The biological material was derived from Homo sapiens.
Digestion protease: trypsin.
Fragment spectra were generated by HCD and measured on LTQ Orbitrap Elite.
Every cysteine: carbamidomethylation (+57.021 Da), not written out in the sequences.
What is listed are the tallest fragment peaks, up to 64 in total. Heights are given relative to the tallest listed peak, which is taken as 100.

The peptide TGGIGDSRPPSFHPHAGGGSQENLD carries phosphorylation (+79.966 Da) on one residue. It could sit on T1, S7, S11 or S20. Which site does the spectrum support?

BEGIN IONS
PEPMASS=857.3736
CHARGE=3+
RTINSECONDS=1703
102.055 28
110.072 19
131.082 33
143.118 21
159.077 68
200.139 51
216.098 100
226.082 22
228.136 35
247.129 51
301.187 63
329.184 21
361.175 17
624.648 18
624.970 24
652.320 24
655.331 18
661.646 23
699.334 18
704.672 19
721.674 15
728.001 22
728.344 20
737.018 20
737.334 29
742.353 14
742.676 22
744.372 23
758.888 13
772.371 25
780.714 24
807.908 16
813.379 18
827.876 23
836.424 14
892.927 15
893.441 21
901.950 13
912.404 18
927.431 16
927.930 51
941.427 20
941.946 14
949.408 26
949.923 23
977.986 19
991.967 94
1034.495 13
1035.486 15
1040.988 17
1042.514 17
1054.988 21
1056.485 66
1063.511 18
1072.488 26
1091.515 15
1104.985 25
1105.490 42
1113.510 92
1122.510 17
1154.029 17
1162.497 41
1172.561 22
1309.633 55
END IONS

When tested against b15^2+ at 772.371, b12 at 1172.561 and b13 at 1309.633, the placement at S20 holds and the placement at S11 does not. A modification at S20 accounts for b8 at 744.372, b15^2+ at 772.371 and b13 at 1309.633, whereas one at S7 does not. The site that agrees with b2 at 159.077, b3 at 216.098 and b13 at 1309.633 is S20 and not T1. Modified at S20: TGGIGDSRPPSFHPHAGGGS(ph)QENLD.

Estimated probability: 0.99
Fragment ions:
216.098: b3
991.967: b21-H3PO4^2+
1113.510: b23-H3PO4^2+
159.077: b2
1056.485: b22-H3PO4^2+
301.187: a4
1309.633: b13
247.129: y2
200.139: internal-NL-CO
927.930: b20-H3PO4^2+
1105.490: b22^2+
1162.497: b23^2+
228.136: internal-NL
131.082: a2
102.055: imm(E)
1072.488: y21-H3PO4^2+
772.371: b15^2+
744.372: b8
827.876: b17-NH3^2+
1172.561: b12
329.184: b4
893.441: b19^2+
110.072: imm(H)
361.175: y3
807.908: b16^2+